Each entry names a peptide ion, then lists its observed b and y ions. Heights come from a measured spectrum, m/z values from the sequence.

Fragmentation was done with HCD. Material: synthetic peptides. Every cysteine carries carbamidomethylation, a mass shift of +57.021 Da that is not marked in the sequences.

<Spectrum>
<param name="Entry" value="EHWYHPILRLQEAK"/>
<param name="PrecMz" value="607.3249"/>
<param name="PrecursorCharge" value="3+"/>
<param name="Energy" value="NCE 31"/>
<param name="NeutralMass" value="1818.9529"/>
<mzs>147.113 218.150 267.109 347.193 377.159 453.188 475.251 534.332 588.335 602.862 616.251 684.393 737.391 744.436 753.310 777.433 801.912 837.431 845.962 857.520 970.604 1067.657 1204.716</mzs>
<intensities>29 46 85 2 3 33 2 72 3 61 7 37 7 3 8 100 13 8 3 11 7 73 3</intensities>
<label>"y1" "y2" "b2" "y3" "b5^2+" "b3" "y4" "y9^2+" "y5" "y10^2+" "b4" "y11^2+" "b11^2+" "y6" "b5" "y12^2+" "b12^2+" "b13^2+" "y13^2+" "y7" "y8" "y9" "y10"</label>
</Spectrum>

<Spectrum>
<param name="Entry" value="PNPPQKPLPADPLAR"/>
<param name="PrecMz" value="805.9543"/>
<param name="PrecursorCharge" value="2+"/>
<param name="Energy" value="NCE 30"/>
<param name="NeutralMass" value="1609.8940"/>
<mzs>212.103 309.156 406.208 456.293 539.324 603.354 651.880 662.362 700.406 739.410 757.428 872.499 949.547 1077.641 1155.616 1205.700 1302.753 1399.806</mzs>
<intensities>8 2 1 38 1 2 4 2 100 4 4 1 21 3 10 1 5 2</intensities>
<label>"b2" "b3" "b4" "y4" "y10^2+" "y11^2+" "y12^2+" "b6" "y13^2+" "y7" "y14^2+" "b8" "y9" "y10" "b11" "y11" "y12" "y13"</label>
</Spectrum>

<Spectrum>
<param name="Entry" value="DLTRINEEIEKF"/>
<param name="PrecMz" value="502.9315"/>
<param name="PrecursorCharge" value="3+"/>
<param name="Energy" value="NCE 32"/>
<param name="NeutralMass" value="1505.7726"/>
<mzs>166.086 229.118 243.637 268.658 294.181 330.166 357.201 421.722 423.224 454.722 486.267 536.308 589.314 599.351 639.838 665.350 671.354 696.380 713.394 794.393 842.437 908.436 971.479 1021.520</mzs>
<intensities>29 29 3 5 55 2 1 4 26 3 17 26 7 9 100 12 1 5 13 5 13 2 8 1</intensities>
<label>"y1" "b2" "b4^2+" "y4^2+" "y2" "b3" "b6^2+" "b7^2+" "y3" "y7^2+" "b4" "y4" "y9^2+" "b5" "y10^2+" "y5" "b11^2+" "y11^2+" "b6" "y6" "b7" "y7" "b8" "y8"</label>
</Spectrum>

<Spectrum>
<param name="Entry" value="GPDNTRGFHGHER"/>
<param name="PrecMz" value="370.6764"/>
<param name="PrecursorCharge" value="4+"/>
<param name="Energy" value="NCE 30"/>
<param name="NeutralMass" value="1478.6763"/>
<mzs>155.081 175.119 221.114 249.625 304.162 318.154 366.185 391.688 404.199 420.199 423.199 441.220 442.541 474.892 498.242 498.250 548.773 605.795 635.301 663.308</mzs>
<intensities>12 24 16 32 26 19 6 4 39 5 4 24 100 7 88 88 8 8 6 36</intensities>
<label>"b2" "y1" "y3^2+" "y4^2+" "y2" "y5^2+" "y9^3+" "y6^2+" "y10^3+" "y7^2+" "b8^2+" "y3" "y11^3+" "y12^3+" "y4" "y8^2+" "y9^2+" "y10^2+" "y5" "y11^2+"</label>
</Spectrum>

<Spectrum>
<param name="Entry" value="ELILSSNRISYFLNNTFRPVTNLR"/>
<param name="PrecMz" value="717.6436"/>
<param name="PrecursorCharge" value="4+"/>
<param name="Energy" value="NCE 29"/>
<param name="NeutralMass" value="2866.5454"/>
<mzs>175.119 243.134 288.203 356.218 469.302 501.796 552.320 585.649 609.341 638.848 666.363 704.388 712.383 722.905 742.403 771.413 796.439 800.424 838.119 875.814 877.970 913.508 913.510 921.487 978.029 1113.101 1113.626 1156.617</mzs>
<intensities>2 29 1 10 1 1 1 1 2 1 11 1 1 12 4 24 12 100 95 56 9 2 2 11 2 1 1 1</intensities>
<label>"y1" "b2" "y2" "b3" "b4" "y8^2+" "y9^2+" "y14^3+" "y10^2+" "b11^2+" "y11^2+" "y17^3+" "b12^2+" "y12^2+" "y18^3+" "y19^3+" "y13^2+" "y20^3+" "y21^3+" "y22^3+" "y14^2+" "y23^3+" "b8" "y15^2+" "y16^2+" "y18^2+" "b10" "y19^2+"</label>
</Spectrum>